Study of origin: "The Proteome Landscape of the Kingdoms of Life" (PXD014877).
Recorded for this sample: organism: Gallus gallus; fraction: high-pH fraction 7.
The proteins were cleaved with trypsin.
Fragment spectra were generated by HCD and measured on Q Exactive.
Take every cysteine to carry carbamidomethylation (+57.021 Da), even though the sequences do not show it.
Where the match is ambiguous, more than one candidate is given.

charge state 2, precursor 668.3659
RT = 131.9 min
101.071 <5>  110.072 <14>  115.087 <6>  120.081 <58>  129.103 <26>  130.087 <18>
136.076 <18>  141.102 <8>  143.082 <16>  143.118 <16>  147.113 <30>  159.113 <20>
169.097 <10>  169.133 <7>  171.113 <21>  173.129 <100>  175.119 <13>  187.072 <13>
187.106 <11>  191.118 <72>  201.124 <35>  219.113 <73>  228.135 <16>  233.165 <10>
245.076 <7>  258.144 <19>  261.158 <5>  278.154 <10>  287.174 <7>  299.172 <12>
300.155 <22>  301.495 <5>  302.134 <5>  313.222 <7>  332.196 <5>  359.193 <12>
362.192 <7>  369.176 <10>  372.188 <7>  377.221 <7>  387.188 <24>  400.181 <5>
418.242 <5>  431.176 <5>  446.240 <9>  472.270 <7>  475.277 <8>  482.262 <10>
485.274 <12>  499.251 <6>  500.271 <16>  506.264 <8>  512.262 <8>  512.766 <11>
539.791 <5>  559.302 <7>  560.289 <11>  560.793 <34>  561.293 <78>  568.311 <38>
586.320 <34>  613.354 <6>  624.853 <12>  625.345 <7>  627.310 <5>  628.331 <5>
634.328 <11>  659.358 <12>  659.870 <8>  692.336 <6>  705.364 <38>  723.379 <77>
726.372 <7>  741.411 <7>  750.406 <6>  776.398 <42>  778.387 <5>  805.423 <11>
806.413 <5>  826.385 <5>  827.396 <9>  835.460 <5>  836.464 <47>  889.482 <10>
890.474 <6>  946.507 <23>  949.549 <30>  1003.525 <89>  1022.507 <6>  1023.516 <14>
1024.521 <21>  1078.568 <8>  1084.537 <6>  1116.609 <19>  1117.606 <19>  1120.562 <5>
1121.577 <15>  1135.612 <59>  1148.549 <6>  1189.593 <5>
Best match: no confident match
Precursor neutral mass: 1334.717 Da